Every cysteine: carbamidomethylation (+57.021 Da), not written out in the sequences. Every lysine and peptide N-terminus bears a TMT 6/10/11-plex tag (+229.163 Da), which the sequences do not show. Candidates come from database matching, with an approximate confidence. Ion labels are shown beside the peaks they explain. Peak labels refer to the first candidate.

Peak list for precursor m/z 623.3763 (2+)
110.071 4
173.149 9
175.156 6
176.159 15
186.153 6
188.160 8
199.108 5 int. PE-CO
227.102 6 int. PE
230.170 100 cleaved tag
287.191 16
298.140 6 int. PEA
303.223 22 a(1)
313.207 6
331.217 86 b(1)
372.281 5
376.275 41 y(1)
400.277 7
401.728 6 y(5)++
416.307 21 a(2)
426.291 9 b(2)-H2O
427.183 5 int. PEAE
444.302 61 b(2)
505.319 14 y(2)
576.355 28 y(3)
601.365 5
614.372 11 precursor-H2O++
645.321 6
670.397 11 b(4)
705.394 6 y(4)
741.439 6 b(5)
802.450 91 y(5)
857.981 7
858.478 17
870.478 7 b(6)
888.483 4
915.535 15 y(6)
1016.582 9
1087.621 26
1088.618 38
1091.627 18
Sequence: TLPEAEK [0.99]
PTMs: only the fixed ones; Formula: C50[13C]8H98N10[15N]2O17; Error: -0.1 ppm; Share of listed intensity explained: 72%; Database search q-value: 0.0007; Observed mass: 1244.738 Da; Peptide ends: one end was not made by the enzyme; Order not fixed by the main ion series: none

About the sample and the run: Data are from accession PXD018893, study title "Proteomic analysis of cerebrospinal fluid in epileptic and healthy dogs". Taxonomy: Canis lupus familiaris. Sample conditions: material: cerebrospinal fluid. Proteolytic enzyme: trypsin. The spectra were recorded on Q Exactive Plus.